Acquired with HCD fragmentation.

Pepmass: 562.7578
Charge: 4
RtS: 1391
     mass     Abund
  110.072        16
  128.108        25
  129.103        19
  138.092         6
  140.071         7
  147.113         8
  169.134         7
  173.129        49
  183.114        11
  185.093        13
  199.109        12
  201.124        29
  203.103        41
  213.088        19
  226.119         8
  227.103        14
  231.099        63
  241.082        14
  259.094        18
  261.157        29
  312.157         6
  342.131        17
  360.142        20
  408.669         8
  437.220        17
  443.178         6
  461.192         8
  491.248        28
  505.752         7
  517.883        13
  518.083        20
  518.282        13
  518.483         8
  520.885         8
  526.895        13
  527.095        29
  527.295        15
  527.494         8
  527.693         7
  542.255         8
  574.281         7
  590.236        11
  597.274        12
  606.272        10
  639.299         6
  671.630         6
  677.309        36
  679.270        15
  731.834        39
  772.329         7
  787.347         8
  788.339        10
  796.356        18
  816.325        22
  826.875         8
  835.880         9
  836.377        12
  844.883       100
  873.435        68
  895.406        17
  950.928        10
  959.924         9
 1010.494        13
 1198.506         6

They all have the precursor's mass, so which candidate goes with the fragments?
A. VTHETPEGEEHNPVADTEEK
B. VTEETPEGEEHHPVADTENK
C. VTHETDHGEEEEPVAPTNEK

(B)

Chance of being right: 99%
What each peak is: 147.113 = y1 | 261.157 = y2 | 491.248 = y4 | 606.272 = y5 | 677.309 = y6 | 873.435 = y8 | 437.220 = y8^2 | 1010.494 = y9 | 505.752 = y9^2 | 574.281 = y10^2 | 731.834 = y13^2 | 796.356 = y14^2 | 844.883 = y15^2 | 895.406 = y16^2 | 597.274 = y16^3 | 959.924 = y17^2 | 201.124 = b2 | 129.103 = y1-H2O | 787.347 = y14-H2O^2 | 835.880 = y15-H2O^2 | 836.377 = y15-NH3^2 | 950.928 = y17-H2O^2 | 183.114 = b2-H2O | 312.157 = b3-H2O | 639.299 = b6-H2O | 173.129 = a2 | 199.109 = internal-TP | 203.103 = internal-TE-CO | 213.088 = internal-TE-H2O | 227.103 = internal-PE | 231.099 = internal-TE | 241.082 = internal-EE-H2O | 259.094 = internal-EE | 342.131 = internal-TEE-H2O | 360.142 = internal-TEE | 461.192 = internal-TEET | 679.270 = internal-PEGEEH | 110.072 = immonium H